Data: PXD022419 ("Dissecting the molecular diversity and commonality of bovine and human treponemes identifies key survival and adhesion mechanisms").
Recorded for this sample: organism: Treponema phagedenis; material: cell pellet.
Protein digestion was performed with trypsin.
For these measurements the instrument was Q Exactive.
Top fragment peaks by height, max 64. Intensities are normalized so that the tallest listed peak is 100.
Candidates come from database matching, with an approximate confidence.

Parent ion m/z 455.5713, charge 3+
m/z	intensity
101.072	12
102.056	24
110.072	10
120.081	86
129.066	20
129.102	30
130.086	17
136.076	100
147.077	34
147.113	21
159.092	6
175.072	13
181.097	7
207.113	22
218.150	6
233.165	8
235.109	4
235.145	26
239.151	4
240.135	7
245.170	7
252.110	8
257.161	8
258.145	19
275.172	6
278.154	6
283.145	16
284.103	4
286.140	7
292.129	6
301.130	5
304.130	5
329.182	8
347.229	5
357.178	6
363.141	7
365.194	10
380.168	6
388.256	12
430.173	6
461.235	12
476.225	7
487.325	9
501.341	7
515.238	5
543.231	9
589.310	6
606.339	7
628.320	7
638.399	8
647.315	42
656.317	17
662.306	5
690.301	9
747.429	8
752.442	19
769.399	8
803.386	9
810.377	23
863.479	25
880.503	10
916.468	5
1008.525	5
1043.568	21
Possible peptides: {"SSFYQNHIIQK": "99%"}
Mods: none
Formula: C62H93N17O18
Calculated mass: 1363.6884 Da
Error: +2.6 ppm
Share of listed intensity explained: 59%
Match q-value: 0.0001
Order not shown by the fragments: none
What each peak is: 136.076 -> imm. Y; 120.081 -> imm. F; 147.077 -> a2+; 129.102 -> y1-H2O+; 863.479 -> y7-NH3+; 207.113 -> internal SF-CO; 147.113 -> y1+; 1043.568 -> y8+; 752.442 -> y6+; 258.145 -> y2-NH3+; 130.086 -> y1-NH3+; 175.072 -> b2+; 101.072 -> imm. Q; 388.256 -> y3+; 365.194 -> internal NHI; 880.503 -> y7+; 110.072 -> imm. H; 543.231 -> internal YQNH; 638.399 -> y5+; 252.110 -> internal NH; 257.161 -> y2-H2O+; 501.341 -> y4+; 275.172 -> y2+; 292.129 -> internal YQ; 380.168 -> internal QNH; 304.130 -> b3-H2O+; 235.109 -> internal SF